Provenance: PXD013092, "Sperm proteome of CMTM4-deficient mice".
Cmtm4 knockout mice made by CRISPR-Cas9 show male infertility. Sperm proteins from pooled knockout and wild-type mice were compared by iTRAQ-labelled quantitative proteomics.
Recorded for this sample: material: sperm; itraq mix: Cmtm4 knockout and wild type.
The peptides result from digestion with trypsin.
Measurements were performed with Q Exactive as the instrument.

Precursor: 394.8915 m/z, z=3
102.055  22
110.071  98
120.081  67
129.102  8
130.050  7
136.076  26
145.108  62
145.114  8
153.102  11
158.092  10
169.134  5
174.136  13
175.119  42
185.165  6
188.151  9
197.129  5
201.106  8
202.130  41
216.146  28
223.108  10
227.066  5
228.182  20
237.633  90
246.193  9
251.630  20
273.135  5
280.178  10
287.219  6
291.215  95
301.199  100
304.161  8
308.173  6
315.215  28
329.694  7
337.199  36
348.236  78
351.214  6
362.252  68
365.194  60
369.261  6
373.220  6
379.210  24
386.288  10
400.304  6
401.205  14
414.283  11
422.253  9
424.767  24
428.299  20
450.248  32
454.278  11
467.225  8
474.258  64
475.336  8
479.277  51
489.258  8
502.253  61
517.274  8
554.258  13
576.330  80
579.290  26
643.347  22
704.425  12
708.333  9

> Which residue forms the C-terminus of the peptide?
That is lysine (K).

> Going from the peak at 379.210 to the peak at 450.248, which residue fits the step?
They sit 71.038 apart, and that matches alanine (A) (residue mass 71.037).

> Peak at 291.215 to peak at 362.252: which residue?
A gap of 71.037 fits alanine (A), residue mass 71.037.

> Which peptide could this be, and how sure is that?
(itraq4)-AYAEELAK(itraq4) (confident)

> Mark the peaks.
102.055 → imm(E)
136.076 → imm(Y)
145.108 → tag ion
188.151 → a(1)
216.146 → b(1)
291.215 → y(1)
351.214 → a(2)
362.252 → y(2)
379.210 → b(2)
422.253 → a(3)
450.248 → b(3)
475.336 → y(3)
579.290 → b(4)
708.333 → b(5)

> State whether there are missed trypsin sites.
None.

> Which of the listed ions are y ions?
y1, y2 and y3.

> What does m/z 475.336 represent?
The peak at m/z 475.336 is the ion y(3), which here means the last 3 residues (LAK), charge 1+.

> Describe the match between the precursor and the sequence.
We calculate m/z 394.8918, so the error is -0.8 ppm.